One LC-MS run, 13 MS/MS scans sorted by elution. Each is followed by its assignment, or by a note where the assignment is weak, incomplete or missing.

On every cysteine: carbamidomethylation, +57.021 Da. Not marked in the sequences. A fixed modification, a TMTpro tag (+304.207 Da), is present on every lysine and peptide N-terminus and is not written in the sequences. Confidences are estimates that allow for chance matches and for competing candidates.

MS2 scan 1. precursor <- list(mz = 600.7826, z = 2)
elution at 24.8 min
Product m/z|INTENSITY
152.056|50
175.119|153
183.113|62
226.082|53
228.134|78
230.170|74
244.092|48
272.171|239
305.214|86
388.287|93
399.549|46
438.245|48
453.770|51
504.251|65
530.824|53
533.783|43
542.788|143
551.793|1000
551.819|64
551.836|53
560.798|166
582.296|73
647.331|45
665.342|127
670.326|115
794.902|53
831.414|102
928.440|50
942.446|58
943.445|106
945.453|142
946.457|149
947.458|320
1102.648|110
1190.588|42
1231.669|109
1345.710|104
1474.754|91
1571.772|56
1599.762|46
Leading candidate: SEGSPS[+79.9663]PR
Conf.: firm
Share of listed intensity explained: 41%
Matched peaks: 175.119 -> y1, 272.171 -> y2, 305.214 -> whole tag, 438.245 -> y4-98, 551.793 -> precursor-98(2+), 582.296 -> y6-98, 647.331 -> b4-18, 665.342 -> b4, 831.414 -> b6-98

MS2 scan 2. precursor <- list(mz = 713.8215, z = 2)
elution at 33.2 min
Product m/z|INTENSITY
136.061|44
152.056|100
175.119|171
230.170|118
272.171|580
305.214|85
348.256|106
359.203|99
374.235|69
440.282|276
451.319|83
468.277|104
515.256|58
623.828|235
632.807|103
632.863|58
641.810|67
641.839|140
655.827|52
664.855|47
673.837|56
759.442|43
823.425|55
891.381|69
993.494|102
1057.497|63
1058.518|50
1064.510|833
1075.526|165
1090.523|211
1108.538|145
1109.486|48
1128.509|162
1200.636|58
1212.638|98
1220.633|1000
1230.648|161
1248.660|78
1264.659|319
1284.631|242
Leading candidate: YM[+15.9949]S[+79.9663]GQTSPR
Conf.: tentative
Other contenders: YM[+15.9949]SGQTS[+79.9663]PR, speculative; YM[+15.9949]SGQT[+79.9663]SPR, speculative
Localization is not certain.
Protein's organism: Mus musculus
Matched peaks (first sequence): 175.119 -> y1, 272.171 -> y2, 305.214 -> whole tag, 359.203 -> y3, 440.282 -> a1, 468.277 -> b1, 1057.497 -> b7-98

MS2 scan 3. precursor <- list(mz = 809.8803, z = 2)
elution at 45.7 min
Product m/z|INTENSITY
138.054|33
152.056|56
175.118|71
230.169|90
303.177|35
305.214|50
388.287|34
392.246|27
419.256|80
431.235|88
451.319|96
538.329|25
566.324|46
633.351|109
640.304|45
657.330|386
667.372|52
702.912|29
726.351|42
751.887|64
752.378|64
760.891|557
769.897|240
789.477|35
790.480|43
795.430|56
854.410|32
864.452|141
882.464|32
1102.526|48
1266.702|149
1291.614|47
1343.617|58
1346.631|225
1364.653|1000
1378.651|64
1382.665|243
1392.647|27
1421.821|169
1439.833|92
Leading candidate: NFTQS[+79.9663]PEQQR
Conf.: firm
Share of listed intensity explained: 37%
Protein's organism: Mus musculus
Matched peaks: 175.118 -> y1, 303.177 -> y2, 305.214 -> whole tag, 419.256 -> b1, 431.235 -> y3, 538.329 -> a2, 566.324 -> b2, 640.304 -> y5-17, 657.330 -> y5, 667.372 -> b3, 726.351 -> y6-98, 760.891 -> precursor-98(2+), 795.430 -> b4, 854.410 -> y7-98, 864.452 -> b5-98, 1102.526 -> y9-98

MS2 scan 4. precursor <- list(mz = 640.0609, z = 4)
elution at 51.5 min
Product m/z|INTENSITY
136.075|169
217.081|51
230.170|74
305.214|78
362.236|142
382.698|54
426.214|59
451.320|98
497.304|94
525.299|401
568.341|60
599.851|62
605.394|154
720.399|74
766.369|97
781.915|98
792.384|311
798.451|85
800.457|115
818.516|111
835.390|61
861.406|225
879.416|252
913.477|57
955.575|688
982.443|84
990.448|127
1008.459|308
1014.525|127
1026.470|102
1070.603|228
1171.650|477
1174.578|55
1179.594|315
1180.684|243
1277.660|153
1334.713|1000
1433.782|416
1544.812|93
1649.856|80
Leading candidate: GYTS[+79.9663]DSEVYTDHGRPGK
Conf.: tentative
Other contenders: GYTSDS[+79.9663]EVYTDHGRPGK, speculative; GYT[+79.9663]SDSEVYTDHGRPGK, speculative
Localization is not certain.
Protein's organism: Mus musculus
Matched peaks (first sequence): 136.075 -> imm Y, 217.081 -> internal-SE, 305.214 -> whole tag, 362.236 -> b1, 451.320 -> y1, 497.304 -> a2, 525.299 -> b2, 605.394 -> y3, 781.915 -> y11(2+), 818.516 -> y5, 955.575 -> y6, 1008.459 -> y15-17(2+), 1026.470 -> b7-98, 1070.603 -> y7, 1171.650 -> y8, 1334.713 -> y9, 1433.782 -> y10, 1544.812 -> y11-18, 1649.856 -> y12

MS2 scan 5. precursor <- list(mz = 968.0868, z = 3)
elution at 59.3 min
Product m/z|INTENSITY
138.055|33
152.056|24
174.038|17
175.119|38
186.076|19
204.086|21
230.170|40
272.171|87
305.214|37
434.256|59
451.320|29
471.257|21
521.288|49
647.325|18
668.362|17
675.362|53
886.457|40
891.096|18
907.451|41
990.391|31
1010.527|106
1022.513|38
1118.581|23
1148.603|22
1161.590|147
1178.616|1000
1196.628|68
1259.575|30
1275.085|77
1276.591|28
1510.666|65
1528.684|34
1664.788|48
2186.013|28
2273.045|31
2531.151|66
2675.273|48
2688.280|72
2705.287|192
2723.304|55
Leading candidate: ESPGPGGSS[+79.9663]GGQEDPAS[+79.9663]QQWARPR
Conf.: tentative
Other contenders: ESPGPGGS[+79.9663]SGGQEDPAS[+79.9663]QQWARPR, tentative
Localization is not certain.
Protein's organism: Mus musculus
Matched peaks (first sequence): 175.119 -> y1, 272.171 -> y2, 305.214 -> whole tag, 434.256 -> b1, 471.257 -> y7(2+), 521.288 -> b2, 647.325 -> y11-98(2+), 668.362 -> y5-17, 675.362 -> b4, 886.457 -> b7, 1010.527 -> y8-98, 1178.616 -> y10-98, 1259.575 -> y10-17, 1276.591 -> y10, 1528.684 -> b14-98, 1664.788 -> y15-98

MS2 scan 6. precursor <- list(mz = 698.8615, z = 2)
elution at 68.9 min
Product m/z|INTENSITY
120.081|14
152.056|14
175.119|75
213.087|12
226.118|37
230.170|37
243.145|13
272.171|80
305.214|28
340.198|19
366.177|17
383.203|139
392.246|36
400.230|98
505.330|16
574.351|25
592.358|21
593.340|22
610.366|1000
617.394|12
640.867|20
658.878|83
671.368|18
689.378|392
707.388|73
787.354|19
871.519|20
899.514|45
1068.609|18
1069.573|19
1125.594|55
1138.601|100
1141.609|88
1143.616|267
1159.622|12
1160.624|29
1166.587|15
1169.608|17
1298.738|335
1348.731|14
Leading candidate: SLS[+79.9663]DPIPQR
Conf.: firm
Share of listed intensity explained: 60%
Protein's organism: Mus musculus
Matched peaks: 175.119 -> y1, 213.087 -> internal-DP, 226.118 -> internal-PQ, 305.214 -> whole tag, 383.203 -> y3-17, 392.246 -> b1, 400.230 -> y3, 505.330 -> b2, 574.351 -> b3-98, 593.340 -> y5-17, 610.366 -> y5, 689.378 -> b4-98, 707.388 -> y6-18, 787.354 -> b4, 899.514 -> b6-98

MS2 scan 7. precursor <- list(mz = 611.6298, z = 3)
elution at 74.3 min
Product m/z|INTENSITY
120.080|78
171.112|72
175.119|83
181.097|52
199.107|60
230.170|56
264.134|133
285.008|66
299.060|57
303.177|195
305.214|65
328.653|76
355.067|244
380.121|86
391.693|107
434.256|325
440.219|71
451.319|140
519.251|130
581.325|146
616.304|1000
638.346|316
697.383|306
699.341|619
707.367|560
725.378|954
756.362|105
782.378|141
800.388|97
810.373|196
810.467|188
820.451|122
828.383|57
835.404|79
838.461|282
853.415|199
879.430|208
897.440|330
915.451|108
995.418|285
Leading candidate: EFGSLPTT[+79.9663]PSEQR
Conf.: firm
Share of listed intensity explained: 76%
Protein's organism: Mus musculus
Matched peaks: 120.080 -> imm F, 171.112 -> internal-PT-28, 175.119 -> y1, 181.097 -> internal-PT-18, 199.107 -> internal-PT, 303.177 -> y2, 305.214 -> whole tag, 380.121 -> internal-PTT[+79.9663], 434.256 -> b1, 519.251 -> y4, 581.325 -> b2, 616.304 -> y5, 638.346 -> b3, 697.383 -> a4, 699.341 -> y6-98, 707.367 -> b4-18, 725.378 -> b4, 800.388 -> y7-98, 810.467 -> a5, 820.451 -> b5-18, 838.461 -> b5, 897.440 -> y8-98, 995.418 -> y8

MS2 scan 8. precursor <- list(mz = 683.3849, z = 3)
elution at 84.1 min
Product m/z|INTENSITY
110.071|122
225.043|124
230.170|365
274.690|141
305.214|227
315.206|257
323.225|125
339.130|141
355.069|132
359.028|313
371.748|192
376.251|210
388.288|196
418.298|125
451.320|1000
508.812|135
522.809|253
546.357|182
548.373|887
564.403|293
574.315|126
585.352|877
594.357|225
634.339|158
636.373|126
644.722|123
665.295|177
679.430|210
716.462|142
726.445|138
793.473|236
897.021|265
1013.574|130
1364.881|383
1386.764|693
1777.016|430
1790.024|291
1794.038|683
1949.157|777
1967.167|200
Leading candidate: RVS[+79.9663]LSSQLNDIK
Conf.: firm
Share of listed intensity explained: 31%
Protein's organism: Mus musculus
Matched peaks: 305.214 -> whole tag, 315.206 -> b3-98(2+), 371.748 -> b4-98(2+), 451.320 -> y1, 508.812 -> y6-18(2+), 522.809 -> b7-98(2+), 564.403 -> y2, 636.373 -> b9-98(2+), 679.430 -> y3, 793.473 -> y4, 1386.764 -> b10-98

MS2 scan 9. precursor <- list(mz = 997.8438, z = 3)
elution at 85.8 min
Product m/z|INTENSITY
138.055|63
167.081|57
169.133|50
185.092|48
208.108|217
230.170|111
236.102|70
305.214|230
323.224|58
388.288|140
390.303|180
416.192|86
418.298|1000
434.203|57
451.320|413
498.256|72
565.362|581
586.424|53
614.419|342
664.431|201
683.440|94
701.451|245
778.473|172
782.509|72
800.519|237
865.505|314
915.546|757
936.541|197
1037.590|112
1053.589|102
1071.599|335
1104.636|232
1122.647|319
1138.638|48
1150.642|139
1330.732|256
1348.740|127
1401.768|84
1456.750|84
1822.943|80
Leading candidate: LPVSVDSS[+79.9663]PPTAGSSSTTASNVNK
Conf.: fair
Other contenders: LPVSVDS[+79.9663]SPPTAGSSSTTASNVNK, speculative
Localization is not certain.
Matched peaks (first sequence): 305.214 -> whole tag, 390.303 -> a1, 418.298 -> b1, 451.320 -> y1, 498.256 -> internal-PVSVD, 565.362 -> y2, 586.424 -> a3, 614.419 -> b3, 664.431 -> y3, 683.440 -> b4-18, 701.451 -> b4, 778.473 -> y4, 782.509 -> b5-18, 800.519 -> b5, 865.505 -> y5, 915.546 -> b6, 936.541 -> y6, 1037.590 -> y7, 1071.599 -> b8-98, 1138.638 -> y8, 1456.750 -> y12, 1822.943 -> y16

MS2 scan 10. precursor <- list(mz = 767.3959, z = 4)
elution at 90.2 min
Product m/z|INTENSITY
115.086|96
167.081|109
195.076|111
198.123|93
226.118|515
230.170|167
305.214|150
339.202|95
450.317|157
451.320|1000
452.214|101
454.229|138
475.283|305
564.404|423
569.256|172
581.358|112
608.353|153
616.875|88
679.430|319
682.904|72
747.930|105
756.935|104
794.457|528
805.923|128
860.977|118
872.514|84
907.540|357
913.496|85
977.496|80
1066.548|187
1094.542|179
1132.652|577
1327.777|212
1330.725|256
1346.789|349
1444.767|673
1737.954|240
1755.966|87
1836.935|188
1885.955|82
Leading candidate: TS[+79.9663]PLKDNPS[+79.9663]PEPQLDDIK
Conf.: good
Other contenders: T[+79.9663]SPLKDNPS[+79.9663]PEPQLDDIK, speculative
Localization is not certain.
Share of listed intensity explained: 74%
Protein's organism: Mus musculus
Matched peaks (first sequence): 198.123 -> internal-PQ-28, 226.118 -> internal-PQ, 305.214 -> whole tag, 339.202 -> internal-PQL, 451.320 -> y1, 452.214 -> internal-PEPQ, 454.229 -> internal-PQLD, 475.283 -> b2-98, 564.404 -> y2, 569.256 -> internal-PQLDD, 608.353 -> b5(2+), 616.875 -> b6-98(2+), 679.430 -> y3, 794.457 -> y4, 805.923 -> b9-98(2+), 872.514 -> internal-PLKDN, 907.540 -> y5, 1132.652 -> y7, 1330.725 -> b6, 1346.789 -> b7-98, 1444.767 -> b7, 1836.935 -> b11-98

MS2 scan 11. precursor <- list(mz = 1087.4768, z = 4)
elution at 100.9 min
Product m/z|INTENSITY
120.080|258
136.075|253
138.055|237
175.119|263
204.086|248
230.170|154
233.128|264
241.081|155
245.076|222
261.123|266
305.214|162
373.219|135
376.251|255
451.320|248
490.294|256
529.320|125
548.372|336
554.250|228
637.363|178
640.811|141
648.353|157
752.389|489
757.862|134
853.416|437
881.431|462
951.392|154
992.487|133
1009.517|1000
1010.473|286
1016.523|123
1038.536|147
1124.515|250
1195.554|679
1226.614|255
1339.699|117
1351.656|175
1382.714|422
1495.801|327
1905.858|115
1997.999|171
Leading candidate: RANFDEENAYFEDEEEDSSNVDLPYIPAENS[+79.9663]PTR
Conf.: good
Share of listed intensity explained: 25%
Protein's organism: Mus musculus
Matched peaks: 120.080 -> imm F, 136.075 -> imm Y, 175.119 -> y1, 305.214 -> whole tag, 373.219 -> y3, 640.811 -> b8(2+), 757.862 -> b10(2+), 853.416 -> y8-98, 951.392 -> y8, 1226.614 -> y11-98, 1339.699 -> y12-98, 1351.656 -> b9, 1905.858 -> b13

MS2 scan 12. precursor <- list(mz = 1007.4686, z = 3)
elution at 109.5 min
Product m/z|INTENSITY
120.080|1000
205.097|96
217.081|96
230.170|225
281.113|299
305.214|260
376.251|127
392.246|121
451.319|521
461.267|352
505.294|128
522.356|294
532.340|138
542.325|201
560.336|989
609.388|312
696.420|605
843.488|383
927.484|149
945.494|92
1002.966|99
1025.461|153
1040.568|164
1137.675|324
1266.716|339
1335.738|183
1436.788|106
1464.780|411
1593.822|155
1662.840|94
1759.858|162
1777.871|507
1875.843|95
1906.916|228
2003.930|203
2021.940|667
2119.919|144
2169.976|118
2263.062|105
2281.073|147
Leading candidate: SS[+79.9663]VPSGGSLFGDDEDDDLFSSAK
Conf.: good
Share of listed intensity explained: 48%
Protein's organism: Mus musculus
Matched peaks: 120.080 -> imm F, 205.097 -> internal-FG, 305.214 -> whole tag, 392.246 -> b1, 451.319 -> y1, 461.267 -> b2-98, 522.356 -> y2, 560.336 -> b3-98, 609.388 -> y3, 696.420 -> y4, 843.488 -> y5, 945.494 -> b8-98, 1025.461 -> b8-18

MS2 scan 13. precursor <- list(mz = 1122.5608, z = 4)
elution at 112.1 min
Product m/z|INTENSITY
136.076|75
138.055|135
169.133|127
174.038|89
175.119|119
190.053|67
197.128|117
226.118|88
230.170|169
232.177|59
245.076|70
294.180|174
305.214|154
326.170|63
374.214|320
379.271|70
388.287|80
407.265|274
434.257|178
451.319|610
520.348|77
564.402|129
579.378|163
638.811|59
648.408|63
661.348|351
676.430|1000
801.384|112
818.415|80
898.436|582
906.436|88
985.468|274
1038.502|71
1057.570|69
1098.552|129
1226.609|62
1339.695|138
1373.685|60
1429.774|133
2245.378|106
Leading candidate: EASS[+79.9663]PPTHIQLQEEMEPVEGPAPPVLIQLSPPNTDAGAR
Conf.: tentative
Other contenders: EAS[+79.9663]SPPTHIQLQEEMEPVEGPAPPVLIQLSPPNTDAGAR, speculative
Localization is not certain.
Protein's organism: Mus musculus
Matched peaks (first sequence): 175.119 -> y1, 226.118 -> internal-GPA, 294.180 -> internal-PPV, 305.214 -> whole tag, 326.170 -> internal-EPV, 374.214 -> y4, 407.265 -> internal-PPVL, 434.257 -> b1, 520.348 -> internal-PPVLI, 648.408 -> internal-PPVLIQ, 661.348 -> b4-98, 801.384 -> y8, 898.436 -> y9, 985.468 -> y10, 1098.552 -> y11, 1226.609 -> y12, 1339.695 -> y13

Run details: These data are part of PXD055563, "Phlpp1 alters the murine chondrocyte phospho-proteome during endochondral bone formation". The sample analysed here came from Mus musculus. Conditions of this sample: material: chondrocytes; extract: phosphopeptide enriched (Fe-NTA); fraction: 03. Proteolysis: trypsin. Run on Orbitrap Fusion Lumos.